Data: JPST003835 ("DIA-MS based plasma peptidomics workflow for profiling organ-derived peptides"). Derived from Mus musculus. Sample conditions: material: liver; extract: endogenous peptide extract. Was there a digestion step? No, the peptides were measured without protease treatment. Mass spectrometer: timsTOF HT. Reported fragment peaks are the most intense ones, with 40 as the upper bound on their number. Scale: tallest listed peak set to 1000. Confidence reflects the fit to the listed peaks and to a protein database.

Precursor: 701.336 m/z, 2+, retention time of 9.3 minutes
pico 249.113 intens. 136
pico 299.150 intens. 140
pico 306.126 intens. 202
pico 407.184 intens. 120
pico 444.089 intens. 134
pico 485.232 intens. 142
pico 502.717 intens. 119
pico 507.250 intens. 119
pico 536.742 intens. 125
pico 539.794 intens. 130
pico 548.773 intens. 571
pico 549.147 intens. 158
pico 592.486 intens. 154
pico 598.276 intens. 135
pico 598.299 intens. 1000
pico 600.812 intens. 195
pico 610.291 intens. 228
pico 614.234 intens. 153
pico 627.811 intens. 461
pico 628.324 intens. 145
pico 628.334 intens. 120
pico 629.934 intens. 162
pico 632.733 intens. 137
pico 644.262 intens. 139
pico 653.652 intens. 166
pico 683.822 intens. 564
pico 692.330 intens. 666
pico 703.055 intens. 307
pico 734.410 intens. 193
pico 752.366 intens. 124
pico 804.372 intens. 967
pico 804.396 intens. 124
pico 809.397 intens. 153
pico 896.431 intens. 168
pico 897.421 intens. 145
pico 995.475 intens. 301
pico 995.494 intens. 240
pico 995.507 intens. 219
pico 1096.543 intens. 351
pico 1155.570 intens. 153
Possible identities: {"NRTPEPGGSVTGTE": "very strong, 99%"}
Modified residues: none | Monoisotopic mass: 1400.6532 Da | Bonds covered: 8 of 13 | Protein match: Protein FAM210B, mitochondrial (Fam210b, Q9D8B6) | Protein's organism: Mus musculus | Residues whose order the peaks leave open: N1-E5, P6-G7
Labelled peaks:
249.113 → y2
306.126 → y3
407.184 → y4
804.372 → y9
598.299 → b5
752.366 → b7
809.397 → b8
896.431 → b9
995.494 → b10
1096.543 → b11
548.773 → b11(2+)
627.811 → b13(2+)
692.330 → prec-H2O(2+)